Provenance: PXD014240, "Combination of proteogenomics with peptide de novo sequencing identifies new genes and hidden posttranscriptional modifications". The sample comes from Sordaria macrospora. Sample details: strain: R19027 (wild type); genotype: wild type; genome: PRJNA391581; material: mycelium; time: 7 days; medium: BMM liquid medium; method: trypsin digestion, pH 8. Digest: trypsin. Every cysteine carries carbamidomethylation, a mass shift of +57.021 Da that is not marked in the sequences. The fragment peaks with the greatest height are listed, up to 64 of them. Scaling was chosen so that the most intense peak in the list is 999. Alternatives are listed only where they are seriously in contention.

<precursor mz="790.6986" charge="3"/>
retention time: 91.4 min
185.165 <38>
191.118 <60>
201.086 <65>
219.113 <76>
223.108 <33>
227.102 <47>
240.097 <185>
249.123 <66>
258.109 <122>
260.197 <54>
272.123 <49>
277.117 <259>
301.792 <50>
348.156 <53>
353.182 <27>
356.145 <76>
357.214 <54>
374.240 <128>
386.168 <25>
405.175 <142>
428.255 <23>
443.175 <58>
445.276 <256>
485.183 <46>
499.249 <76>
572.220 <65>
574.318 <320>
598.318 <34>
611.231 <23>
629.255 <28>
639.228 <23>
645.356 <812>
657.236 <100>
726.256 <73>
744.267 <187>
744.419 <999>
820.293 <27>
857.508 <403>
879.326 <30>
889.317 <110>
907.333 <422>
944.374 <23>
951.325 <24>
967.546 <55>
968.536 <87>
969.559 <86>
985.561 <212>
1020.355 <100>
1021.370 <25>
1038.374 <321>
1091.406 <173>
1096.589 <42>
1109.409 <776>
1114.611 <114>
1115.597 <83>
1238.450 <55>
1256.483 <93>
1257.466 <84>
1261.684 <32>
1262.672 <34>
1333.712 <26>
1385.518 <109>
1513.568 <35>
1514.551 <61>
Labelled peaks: y2 +LK at 260.197, y3 +N at 374.240, y4 +A at 445.276, y5 +E at 574.318, y6 +A at 645.356, y7 +V at 744.419, y8 +L at 857.508, y9 +Q at 985.561, y10 +E at 1114.611, y11 +F at 1261.684, b4 at 443.175, b5 +E at 572.220, b7 +GD at 744.267, b8 +Y at 907.333, b9 +M at 1038.374, b10 +A at 1109.409, b11 +F at 1256.483, b12 +E at 1385.518, b13 +Q at 1513.568, y3-NH3 at 357.214, y4-NH3 at 428.255, y9-NH3 at 968.536, y10-H2O at 1096.589, b6-H2O at 611.231, b7-H2O at 726.256, b8-H2O at 889.317, b9-H2O at 1020.355, b10-H2O at 1091.406, int. AF-CO at 191.118, int. AE at 201.086, int. AF at 219.113, int. PE at 227.102, int. EQ-H2O at 240.097, int. FE-CO at 249.123, int. EQ at 258.109, int. AEA at 272.123, int. FE at 277.117, int. AFE at 348.156, int. PEE at 356.145, int. AEAN at 386.168, int. FEQ at 405.175, int. PEEEGD at 657.236
Match: SPEEEGDYMAFEQLVAEANLK [0.99]
PTMs: none
Monoisotopic mass: 2369.0733 Da
Intensity explained: 88%
Backbone bonds with an ion: 15 of 20
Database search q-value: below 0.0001
Neutral mass: 2369.074 Da